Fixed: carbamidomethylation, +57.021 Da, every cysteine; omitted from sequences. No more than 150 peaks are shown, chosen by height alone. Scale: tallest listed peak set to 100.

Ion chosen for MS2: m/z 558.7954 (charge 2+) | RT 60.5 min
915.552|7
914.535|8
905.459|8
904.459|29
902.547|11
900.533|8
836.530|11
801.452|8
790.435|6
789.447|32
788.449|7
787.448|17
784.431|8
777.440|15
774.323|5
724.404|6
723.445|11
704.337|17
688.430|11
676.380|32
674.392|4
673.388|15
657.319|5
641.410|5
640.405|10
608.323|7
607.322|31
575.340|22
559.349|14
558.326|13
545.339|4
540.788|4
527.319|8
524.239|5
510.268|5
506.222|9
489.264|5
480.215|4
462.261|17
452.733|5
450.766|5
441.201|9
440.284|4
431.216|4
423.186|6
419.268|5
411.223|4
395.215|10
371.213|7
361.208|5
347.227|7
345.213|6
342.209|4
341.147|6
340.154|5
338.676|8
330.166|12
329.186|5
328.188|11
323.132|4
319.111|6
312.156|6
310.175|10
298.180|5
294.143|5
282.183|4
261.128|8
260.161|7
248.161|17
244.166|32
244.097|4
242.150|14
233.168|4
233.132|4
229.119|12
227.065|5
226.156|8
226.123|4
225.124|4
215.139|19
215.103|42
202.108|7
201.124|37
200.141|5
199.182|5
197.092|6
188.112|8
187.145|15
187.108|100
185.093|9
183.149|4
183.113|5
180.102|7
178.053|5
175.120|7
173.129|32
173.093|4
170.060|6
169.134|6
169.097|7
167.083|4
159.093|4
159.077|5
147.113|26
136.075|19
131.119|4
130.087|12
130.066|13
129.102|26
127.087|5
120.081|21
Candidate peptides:
1) (pyro)-QDLTTLDVTK: almost certain
PTMs: cyclisation to pyroglutamate on the N-terminus; Molecular formula: C48H81N11O19; Precursor error: +4.7 ppm; Share of listed intensity explained: 17%; Bond coverage: 8 of 9; Stretches of unproven order: Q1-D2
Annotation:
129.102	y1-H2O
130.087	y1-NH3
147.113	y1
227.065	b2
248.161	y2
312.156	a3
340.154	b3
347.227	y3
423.186	b4-H2O
441.201	b4
462.261	y4
524.239	b5-H2O
575.340	y5
676.380	y6
777.440	y7

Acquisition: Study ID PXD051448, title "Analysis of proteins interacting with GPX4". The biological source of the sample is Homo sapiens. The sample: strain: HEK293T; material: cell lysate; genotype: empty vector; extract: anti-Flag immunoprecipitation. The proteins had been digested by trypsin. These are HCD spectra acquired on LTQ Orbitrap.